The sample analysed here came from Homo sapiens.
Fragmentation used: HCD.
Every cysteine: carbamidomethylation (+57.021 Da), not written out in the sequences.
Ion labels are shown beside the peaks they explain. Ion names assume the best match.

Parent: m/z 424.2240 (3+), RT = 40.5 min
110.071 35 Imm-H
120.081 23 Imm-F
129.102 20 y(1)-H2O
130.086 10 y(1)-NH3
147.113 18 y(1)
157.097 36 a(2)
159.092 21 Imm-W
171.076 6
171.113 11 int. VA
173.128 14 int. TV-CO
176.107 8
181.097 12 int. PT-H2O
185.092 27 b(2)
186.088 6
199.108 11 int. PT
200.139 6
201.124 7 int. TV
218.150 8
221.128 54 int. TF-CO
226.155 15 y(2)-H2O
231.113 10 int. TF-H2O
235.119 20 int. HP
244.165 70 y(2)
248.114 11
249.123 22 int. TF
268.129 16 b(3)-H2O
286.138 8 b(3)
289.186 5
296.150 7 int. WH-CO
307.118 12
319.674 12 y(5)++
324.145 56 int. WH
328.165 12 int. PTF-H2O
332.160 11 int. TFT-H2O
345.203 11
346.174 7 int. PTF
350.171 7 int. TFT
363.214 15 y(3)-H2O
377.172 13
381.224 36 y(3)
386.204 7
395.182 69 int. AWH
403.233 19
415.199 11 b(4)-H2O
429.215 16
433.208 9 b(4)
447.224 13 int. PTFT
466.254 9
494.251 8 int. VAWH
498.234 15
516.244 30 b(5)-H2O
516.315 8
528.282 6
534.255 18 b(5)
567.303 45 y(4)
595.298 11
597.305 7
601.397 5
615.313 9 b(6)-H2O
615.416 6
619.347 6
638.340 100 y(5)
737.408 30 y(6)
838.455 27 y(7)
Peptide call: SPTFTVAWHPK
Probability correct: 0.99
Next best: none close
Mods: none | Formula: C61H87N15O15 | Mass error: -0.3 ppm | Share of listed intensity explained: 83% | Source protein: THO complex subunit 3 (THOC3, Q96J01) | Position in protein: 308-318 | Residues whose order the peaks leave open: S1-P2